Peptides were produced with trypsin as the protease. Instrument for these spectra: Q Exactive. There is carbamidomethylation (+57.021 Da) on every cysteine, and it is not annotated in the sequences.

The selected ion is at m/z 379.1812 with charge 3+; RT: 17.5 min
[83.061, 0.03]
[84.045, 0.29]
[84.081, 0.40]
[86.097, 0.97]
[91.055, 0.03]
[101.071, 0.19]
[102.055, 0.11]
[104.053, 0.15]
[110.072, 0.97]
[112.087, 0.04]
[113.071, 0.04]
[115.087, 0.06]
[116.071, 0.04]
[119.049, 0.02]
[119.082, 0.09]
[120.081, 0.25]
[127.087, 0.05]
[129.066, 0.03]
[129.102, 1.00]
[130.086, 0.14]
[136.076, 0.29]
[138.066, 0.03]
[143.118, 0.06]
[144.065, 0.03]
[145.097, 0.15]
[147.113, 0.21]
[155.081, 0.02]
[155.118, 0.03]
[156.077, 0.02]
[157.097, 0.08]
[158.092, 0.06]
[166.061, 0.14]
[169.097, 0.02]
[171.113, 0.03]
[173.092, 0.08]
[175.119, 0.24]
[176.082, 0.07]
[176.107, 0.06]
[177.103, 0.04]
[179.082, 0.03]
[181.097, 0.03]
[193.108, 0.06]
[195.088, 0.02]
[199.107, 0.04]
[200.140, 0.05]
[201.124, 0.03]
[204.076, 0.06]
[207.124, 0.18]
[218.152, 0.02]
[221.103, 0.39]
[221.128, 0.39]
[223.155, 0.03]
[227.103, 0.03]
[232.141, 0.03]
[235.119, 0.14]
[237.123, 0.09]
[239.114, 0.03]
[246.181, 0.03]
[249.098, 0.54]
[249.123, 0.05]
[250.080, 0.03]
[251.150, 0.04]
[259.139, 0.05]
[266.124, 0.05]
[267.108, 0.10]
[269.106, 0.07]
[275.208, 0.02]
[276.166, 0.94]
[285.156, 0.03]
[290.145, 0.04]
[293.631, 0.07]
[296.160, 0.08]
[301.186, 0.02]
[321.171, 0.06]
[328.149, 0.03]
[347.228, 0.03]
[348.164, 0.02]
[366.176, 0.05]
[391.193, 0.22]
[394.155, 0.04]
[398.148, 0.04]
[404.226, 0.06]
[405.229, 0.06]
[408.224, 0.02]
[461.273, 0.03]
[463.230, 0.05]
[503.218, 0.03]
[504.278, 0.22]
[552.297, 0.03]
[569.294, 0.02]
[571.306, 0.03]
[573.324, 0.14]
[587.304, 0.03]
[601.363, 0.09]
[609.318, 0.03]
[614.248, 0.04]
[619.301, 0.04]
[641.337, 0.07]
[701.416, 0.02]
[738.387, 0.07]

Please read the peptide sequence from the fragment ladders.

At charge 3+, a precursor m/z of 379.1812 gives a neutral mass of 1134.522 Da.

From a start of water plus a proton (19.018), the y ions read from the C-terminal end:
y1 175.119: +156.101 = R
y2 276.166: +101.047 = T
y3 391.193: +115.027 = D
y4 504.278: +113.085 = L/I
y5 641.337: +137.059 = H
y6 738.387: +97.050 = P
Delta (MH+ - last y): 397.14 = a gap, not read here

Beginning at a proton (1.007), read the b ions from the N-terminus:
b2 267.108: +266.101 = tentatively E + H, order unknown
b3 398.148: +131.040 = M

Partial sequence: [266.101 Da]MPHLDTR. Each L may be isoleucine.

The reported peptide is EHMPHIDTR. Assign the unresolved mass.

266.101: EH, 266.102 by calculation
Total: 1134.524 Da calculated, 1134.522 Da from the precursor.

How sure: confident
Annotation: imm(E-H2O) (84.045), imm(L/I) (86.097), a1 (102.055), imm(M) (104.053), imm(H) (110.072), imm(R-NH3) (112.087), y1-NH3 (158.092), y1 (175.119), PH-CO internal (207.124), HI-CO internal (223.155), PH internal (235.119), a2 (239.114), b2-H2O (249.098), HI internal (251.150), y2-NH3 (259.139), b2 (267.108), HM internal (269.106), y2 (276.166), y5++ (321.171), HID internal (366.176), y3 (391.193), b3 (398.148), PHID internal (463.230), HMPH internal (503.218), y4 (504.278), b5-H2O (614.248), y5 (641.337), y6 (738.387)